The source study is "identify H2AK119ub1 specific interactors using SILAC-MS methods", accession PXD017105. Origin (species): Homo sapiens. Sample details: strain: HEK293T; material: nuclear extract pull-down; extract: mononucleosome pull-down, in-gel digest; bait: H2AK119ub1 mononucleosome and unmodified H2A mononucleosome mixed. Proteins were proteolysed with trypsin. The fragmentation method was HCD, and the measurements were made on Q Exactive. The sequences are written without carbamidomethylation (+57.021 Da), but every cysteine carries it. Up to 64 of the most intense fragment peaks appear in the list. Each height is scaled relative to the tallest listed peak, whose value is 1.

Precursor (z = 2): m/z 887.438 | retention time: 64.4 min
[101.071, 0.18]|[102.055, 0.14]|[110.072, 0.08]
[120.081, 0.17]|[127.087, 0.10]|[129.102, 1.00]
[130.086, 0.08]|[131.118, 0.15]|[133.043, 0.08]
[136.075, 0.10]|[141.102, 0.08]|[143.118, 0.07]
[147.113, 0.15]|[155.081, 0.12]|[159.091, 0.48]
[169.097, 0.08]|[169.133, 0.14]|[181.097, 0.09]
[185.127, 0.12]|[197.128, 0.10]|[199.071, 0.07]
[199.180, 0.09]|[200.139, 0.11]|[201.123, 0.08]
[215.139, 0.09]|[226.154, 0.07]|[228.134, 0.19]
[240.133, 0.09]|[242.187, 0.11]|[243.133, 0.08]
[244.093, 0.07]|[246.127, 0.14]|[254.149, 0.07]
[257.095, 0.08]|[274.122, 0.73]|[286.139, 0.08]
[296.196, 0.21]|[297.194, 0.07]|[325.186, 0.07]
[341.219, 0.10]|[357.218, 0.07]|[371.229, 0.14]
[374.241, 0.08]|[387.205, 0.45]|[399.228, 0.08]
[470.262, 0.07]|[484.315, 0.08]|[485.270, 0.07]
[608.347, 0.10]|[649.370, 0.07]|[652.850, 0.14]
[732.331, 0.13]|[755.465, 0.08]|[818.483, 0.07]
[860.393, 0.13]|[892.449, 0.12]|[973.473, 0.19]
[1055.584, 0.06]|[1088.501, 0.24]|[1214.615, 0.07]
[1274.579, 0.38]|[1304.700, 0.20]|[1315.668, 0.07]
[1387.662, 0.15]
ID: ICIIWDLQSCQATR[+10.0083]
P(correct): 99%
PTMs: a heavy SILAC label on R14
Elemental formula: C69[13C]6H122N18[15N]4O23S2
Intensity explained: 37%
Species: Homo sapiens
Order not fixed by the main ion series: I1-C2, S9-C10, Q11-T13
Peak identities: 101.07 [immonium Q] | 133.04 [immonium C(cam)] | 159.09 [immonium W] | 185.13 [y1] | 246.13 [a2] | 274.12 [b2] | 387.21 [b3] | 485.27 [y4] | 732.33 [y6] | 860.39 [y7] | 973.47 [y8] | 1088.50 [y9] | 1274.58 [y10] | 1387.66 [y11]